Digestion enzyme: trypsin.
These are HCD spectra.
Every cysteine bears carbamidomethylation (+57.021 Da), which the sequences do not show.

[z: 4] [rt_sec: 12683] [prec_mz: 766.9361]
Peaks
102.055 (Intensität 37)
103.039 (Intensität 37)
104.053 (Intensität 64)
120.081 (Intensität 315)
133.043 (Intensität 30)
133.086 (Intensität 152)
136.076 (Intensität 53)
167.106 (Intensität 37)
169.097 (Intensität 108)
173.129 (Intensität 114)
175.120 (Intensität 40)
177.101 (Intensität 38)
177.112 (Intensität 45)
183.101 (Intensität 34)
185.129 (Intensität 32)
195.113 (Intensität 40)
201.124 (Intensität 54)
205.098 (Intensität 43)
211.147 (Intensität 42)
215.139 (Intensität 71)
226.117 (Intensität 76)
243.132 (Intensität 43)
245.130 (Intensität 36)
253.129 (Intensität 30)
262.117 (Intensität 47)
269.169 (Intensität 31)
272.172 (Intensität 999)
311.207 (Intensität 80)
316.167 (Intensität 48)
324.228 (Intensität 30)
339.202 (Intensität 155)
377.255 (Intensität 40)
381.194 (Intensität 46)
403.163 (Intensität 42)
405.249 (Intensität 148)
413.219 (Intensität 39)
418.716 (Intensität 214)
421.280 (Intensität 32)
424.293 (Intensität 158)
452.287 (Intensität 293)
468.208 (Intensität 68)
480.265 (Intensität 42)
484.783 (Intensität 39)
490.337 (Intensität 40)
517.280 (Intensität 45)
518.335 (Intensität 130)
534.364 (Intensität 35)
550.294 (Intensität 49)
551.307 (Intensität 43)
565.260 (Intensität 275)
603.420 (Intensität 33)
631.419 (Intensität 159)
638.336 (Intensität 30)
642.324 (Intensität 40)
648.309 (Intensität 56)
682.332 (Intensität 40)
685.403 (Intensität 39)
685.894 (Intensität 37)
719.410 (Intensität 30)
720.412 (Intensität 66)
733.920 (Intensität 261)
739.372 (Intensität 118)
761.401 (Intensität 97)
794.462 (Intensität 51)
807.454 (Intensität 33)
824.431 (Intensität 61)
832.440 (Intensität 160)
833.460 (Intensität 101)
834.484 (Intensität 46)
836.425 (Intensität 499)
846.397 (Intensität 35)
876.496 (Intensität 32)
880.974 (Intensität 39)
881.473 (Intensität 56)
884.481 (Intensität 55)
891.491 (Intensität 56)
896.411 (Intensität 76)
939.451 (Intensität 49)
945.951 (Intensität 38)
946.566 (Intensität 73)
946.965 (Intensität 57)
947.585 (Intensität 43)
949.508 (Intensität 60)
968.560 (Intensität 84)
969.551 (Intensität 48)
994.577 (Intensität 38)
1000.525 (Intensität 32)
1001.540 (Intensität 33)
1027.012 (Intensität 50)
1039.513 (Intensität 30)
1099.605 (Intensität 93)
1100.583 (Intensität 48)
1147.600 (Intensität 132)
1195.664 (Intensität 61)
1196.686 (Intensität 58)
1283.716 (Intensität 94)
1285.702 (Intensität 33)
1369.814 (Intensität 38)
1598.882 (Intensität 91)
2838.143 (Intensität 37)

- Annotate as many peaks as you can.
  272.17	y2
836.43	y8
120.08	imm. F
452.29	b5
565.26	int PPPTGD
733.92	y14^2
418.72	y8^2
631.42	int PPPLLL
424.29	a5
339.20	b4
405.25	int LPPP
518.34	int PPPLL
739.37	y7
169.10	int PA
1283.72	b13
1099.61	b11
1598.88	b16
968.56	b10
311.21	a4
226.12	b3
468.21	int PPTGD
104.05	imm. M
1195.66	b12-NH3
949.51	y9
891.49	y17^2
316.17	int MLA
195.11	int PP
642.32	y6
175.12	y1
413.22	int MLAP
245.13	int ML
534.36	int PPLLL
807.45	y15^2
421.28	int LLPP
185.13	int AL
638.34	int PPQMLA
324.23	int LLP

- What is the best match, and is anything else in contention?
  GPALLPPPPQMLAPAFPPPLLLPPPTGDPR
Match probability: 99%
Other candidates: nothing close